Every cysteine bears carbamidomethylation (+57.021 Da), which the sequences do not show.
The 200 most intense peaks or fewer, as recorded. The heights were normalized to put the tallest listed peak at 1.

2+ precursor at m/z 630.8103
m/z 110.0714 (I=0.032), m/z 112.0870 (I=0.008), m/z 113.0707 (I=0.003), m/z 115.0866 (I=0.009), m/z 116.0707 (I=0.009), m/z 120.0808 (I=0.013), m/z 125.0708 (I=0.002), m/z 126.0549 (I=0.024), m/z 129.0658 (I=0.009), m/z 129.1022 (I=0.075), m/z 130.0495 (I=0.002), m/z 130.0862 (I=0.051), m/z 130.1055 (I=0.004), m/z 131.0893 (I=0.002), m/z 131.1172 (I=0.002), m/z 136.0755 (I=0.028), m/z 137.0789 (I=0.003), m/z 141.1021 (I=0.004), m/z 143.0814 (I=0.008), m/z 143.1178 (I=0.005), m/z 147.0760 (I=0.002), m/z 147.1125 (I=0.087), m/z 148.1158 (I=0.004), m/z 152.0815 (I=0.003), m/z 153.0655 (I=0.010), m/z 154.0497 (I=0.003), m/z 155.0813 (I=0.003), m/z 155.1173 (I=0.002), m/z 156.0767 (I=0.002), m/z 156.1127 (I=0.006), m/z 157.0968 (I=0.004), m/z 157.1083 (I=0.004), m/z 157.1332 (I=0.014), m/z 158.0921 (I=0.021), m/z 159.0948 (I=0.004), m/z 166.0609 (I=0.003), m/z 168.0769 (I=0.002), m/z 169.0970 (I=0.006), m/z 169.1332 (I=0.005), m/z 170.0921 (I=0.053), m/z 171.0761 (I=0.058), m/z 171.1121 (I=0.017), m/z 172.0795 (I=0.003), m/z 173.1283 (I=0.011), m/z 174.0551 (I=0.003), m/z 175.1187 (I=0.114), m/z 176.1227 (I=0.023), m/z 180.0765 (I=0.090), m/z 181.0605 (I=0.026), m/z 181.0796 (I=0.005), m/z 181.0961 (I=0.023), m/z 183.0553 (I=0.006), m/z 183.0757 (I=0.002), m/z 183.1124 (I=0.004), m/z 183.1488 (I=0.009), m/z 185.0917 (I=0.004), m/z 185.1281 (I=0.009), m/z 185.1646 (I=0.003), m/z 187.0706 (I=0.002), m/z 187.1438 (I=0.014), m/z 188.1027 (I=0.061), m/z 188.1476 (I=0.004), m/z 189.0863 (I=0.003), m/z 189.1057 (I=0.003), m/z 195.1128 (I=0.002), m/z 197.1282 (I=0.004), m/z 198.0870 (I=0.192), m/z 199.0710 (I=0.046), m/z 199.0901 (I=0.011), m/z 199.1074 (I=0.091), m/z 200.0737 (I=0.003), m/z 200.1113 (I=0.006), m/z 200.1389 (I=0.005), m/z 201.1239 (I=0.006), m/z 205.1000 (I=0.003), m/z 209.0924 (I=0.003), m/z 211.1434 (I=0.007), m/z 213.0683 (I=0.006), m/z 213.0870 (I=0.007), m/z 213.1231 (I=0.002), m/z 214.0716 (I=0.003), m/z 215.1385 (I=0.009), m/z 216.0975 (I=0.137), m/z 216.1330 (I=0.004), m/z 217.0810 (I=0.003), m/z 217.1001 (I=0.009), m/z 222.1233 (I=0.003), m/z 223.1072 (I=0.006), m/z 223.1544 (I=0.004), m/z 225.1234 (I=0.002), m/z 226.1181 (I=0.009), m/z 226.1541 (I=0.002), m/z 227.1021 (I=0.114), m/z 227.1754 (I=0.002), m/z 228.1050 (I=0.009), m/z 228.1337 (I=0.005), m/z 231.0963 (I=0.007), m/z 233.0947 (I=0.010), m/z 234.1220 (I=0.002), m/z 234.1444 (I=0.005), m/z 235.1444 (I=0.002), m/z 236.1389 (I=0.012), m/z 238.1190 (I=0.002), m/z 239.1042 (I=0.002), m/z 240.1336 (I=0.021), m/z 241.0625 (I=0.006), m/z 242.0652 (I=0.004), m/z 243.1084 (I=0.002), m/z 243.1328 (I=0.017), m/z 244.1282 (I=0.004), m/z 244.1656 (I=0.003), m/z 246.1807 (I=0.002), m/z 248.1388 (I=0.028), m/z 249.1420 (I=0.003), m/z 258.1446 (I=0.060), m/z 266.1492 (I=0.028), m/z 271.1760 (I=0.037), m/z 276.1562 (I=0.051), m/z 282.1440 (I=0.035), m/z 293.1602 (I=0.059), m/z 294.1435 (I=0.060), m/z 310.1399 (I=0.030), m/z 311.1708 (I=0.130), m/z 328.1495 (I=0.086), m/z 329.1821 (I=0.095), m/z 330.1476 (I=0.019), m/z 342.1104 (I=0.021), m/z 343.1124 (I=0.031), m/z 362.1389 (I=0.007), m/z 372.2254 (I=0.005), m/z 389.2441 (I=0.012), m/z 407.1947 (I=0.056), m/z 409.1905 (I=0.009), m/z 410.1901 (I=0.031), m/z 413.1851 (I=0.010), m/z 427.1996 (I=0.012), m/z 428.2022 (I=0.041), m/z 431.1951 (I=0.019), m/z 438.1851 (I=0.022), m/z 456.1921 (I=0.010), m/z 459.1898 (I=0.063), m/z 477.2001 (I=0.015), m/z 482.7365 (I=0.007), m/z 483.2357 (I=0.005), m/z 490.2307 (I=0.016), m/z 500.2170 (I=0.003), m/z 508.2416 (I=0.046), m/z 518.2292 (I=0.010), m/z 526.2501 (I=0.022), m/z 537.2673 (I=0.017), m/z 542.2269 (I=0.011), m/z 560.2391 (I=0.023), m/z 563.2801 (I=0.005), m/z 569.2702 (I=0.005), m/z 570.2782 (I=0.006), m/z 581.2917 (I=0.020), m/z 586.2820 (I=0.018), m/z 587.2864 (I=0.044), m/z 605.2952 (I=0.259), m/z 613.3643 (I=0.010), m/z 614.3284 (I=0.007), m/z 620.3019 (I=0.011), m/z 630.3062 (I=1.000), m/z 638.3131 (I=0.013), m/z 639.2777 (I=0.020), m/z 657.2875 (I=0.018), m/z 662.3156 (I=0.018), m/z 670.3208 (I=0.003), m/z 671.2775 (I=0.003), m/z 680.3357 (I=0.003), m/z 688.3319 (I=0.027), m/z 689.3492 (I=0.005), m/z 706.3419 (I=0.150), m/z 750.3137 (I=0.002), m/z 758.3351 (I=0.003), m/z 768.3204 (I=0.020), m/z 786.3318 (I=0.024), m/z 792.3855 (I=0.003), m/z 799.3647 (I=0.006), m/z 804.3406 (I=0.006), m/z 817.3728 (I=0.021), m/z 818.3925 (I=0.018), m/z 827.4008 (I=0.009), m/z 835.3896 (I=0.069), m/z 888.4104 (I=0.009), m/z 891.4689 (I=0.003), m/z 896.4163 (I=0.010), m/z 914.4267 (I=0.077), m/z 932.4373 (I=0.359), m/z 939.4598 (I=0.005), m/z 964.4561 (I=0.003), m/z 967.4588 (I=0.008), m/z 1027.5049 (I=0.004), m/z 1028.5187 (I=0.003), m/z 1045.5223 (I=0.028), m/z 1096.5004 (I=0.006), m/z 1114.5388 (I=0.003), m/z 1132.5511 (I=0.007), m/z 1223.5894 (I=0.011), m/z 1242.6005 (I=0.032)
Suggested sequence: QSLPETPTMEK
Assignment confidence: 0.99
Mods: none
Calculated monoisotopic mass: 1259.6068 Da
Mass error: -0.6 ppm
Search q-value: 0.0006
Neutral mass: 1259.606 Da
Explained peaks: y_1 at 147.1125 | y_2 at 276.1562 | y_3 at 407.1947 | y_4 at 508.2416 | y_5 at 605.2952 | y_6 at 706.3419 | y_7 at 835.3896 | y_8 at 932.4373 | y_9 at 1045.5223 | y_10 at 1132.5511 | b_2 at 216.0975 | b_3 at 329.1821 | y_1-H2O at 129.1022 | y_1-NH3 at 130.0862 | y_2-H2O at 258.1446 | y_4-H2O at 490.2307 | y_5-H2O at 587.2864 | y_5-H2O 2+ at 294.1435 | y_6-H2O at 688.3319 | y_7-H2O at 817.3728 | y_7-H2O 2+ at 409.1905 | y_8-H2O at 914.4267 | y_9-H2O at 1027.5049 | y_10-H2O at 1114.5388 | b_2-H2O at 198.0870 | b_2-NH3 at 199.0710 | b_3-H2O at 311.1708 | b_5-H2O at 537.2673 | b_6-H2O at 638.3131 | b_9-H2O at 967.4588 | b_10-H2O at 1096.5004 | a_2 at 188.1027 | int(TP-CO) at 171.1121 | int(SL-CO) at 173.1283 | int(TP-H2O) at 181.0961 | int(SL-H2O) at 183.1124 | int(LP-CO) at 183.1488 | int(TP) at 199.1074 | int(SL) at 201.1239 | int(TM-CO) at 205.1000 | int(PE-H2O) at 209.0924 | int(LP) at 211.1434 | int(ET-H2O) at 213.0870 | int(PE) at 227.1021 | int(ET) at 231.0963 | int(TM) at 233.0947 | int(PET-H2O) at 310.1399 | int(PET) at 328.1495 | int(PTM) at 330.1476 | int(TME) at 362.1389 | int(TPTM) at 431.1951 | int(PTME) at 459.1898 | int(PETPT) at 526.2501 | int(PETPTM) at 657.2875 | y_1-H2O M+1 at 130.1055 | y_1-NH3 M+1 at 131.0893 | y_1 M+1 at 148.1158 | a_2 M+1 at 189.1057 | b_2-H2O M+1 at 199.0901 | b_2-NH3 M+1 at 200.0737 | int(TP) M+1 at 200.1113 | b_2 M+1 at 217.1001 | int(PE) M+1 at 228.1050

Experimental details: Organisms in this study: Spodoptera frugiperda and Trichoplusia ni. Conditions of this sample: strain: Sf21; material: cells; extract: tryptic peptides, high pH reversed-phase prefractionated; method: MaxQuant Andromeda peak list, HCD FTMS. Cleavage enzyme: trypsin. Fragments with a clear isotope pattern were recalculated as singly charged ions.